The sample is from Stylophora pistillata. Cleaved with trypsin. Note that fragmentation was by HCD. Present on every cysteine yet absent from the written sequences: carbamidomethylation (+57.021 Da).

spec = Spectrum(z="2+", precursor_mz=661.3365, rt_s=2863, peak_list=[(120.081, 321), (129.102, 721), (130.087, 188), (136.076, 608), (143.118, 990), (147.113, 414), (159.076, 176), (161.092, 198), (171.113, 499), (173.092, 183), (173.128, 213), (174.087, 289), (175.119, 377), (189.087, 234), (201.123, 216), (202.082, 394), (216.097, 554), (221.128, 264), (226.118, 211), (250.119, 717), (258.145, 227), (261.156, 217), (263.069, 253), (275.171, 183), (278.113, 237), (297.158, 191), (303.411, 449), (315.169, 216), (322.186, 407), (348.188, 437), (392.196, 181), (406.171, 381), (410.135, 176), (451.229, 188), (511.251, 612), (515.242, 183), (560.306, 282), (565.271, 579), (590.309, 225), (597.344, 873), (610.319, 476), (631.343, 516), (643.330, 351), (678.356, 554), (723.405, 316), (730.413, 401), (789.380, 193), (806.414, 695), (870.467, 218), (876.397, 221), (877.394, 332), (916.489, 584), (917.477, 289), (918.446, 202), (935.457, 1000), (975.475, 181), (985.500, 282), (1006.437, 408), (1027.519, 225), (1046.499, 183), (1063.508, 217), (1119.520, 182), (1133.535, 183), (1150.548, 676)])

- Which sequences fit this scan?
  NYQWVAGEVQK
Reliability: very likely
Close rivals: none in contention

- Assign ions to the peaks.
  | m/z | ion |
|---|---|
| 129.10 | y1-H2O |
| 250.12 | a2 |
| 136.08 | immonium Y |
| 916.49 | y8 |
| 631.34 | y6 |
| 147.11 | y1 |
| 730.41 | y7 |
| 406.17 | b3 |
| 560.31 | y5 |
| 278.11 | b2 |
| 258.15 | y2-NH3 |
| 1027.52 | y9-NH3 |
| 130.09 | y1-NH3 |
| 275.17 | y2 |

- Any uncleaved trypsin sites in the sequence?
  The peptide contains none.

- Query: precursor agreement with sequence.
  Expected m/z 661.3304; deviation +9.2 ppm.

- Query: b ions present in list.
  b2 and b3.

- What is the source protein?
  Multifunctional protein ADE2 (AIRC, A0A2B4RQJ5), residues 253 to 263.